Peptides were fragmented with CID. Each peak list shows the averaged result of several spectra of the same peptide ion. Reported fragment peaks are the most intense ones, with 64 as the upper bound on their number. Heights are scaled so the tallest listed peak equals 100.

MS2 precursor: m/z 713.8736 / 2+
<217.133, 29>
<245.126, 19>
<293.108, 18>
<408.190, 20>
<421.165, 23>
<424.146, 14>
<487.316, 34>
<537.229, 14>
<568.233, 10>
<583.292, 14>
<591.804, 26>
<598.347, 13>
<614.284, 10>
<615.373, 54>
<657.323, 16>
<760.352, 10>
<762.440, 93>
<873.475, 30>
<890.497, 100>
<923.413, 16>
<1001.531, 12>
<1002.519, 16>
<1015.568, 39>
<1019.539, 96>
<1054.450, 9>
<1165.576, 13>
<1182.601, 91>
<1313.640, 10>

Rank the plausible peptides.
1. LMYEQFQNILK (confidence 99%)

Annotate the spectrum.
[(217.133, "a2"), (245.126, "b2"), (293.108, "internal-YE"), (408.190, "b3"), (421.165, "internal-YEQ"), (424.146, "internal-MYE"), (487.316, "y4"), (537.229, "b4"), (568.233, "internal-YEQF"), (583.292, "y9-17(2+)"), (591.804, "y9(2+)"), (598.347, "y5-17"), (615.373, "y5"), (657.323, "y10(2+)"), (762.440, "y6"), (873.475, "y7-17"), (890.497, "y7"), (1001.531, "y8-18"), (1002.519, "y8-17"), (1019.539, "y8"), (1054.450, "b8"), (1165.576, "y9-17"), (1182.601, "y9"), (1313.640, "y10")]